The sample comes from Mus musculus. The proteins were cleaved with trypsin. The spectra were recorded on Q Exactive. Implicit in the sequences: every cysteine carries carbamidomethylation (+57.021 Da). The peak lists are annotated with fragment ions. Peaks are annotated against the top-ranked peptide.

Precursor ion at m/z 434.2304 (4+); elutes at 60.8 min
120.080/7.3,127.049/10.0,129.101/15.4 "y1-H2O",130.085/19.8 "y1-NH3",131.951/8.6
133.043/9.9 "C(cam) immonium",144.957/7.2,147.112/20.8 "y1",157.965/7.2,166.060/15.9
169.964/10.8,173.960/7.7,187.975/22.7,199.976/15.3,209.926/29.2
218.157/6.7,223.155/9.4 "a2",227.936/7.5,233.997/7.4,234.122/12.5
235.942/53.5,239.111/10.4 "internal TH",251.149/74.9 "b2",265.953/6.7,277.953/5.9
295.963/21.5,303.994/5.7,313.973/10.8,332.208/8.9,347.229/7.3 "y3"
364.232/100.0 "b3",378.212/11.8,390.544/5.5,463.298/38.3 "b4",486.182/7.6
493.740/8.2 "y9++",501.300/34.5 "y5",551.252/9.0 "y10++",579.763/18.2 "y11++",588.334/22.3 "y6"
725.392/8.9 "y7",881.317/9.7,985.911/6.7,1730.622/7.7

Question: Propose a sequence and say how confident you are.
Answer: IHLVLGDCTHSPGSLK (99%)

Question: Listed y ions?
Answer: y1, y3, y5, y6, y7, y9, y10 and y11.

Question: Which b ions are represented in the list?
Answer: b2, b3 and b4.

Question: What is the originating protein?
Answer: BPI fold-containing family A member 1 (Bpifa1, P97361), residues 197 to 212.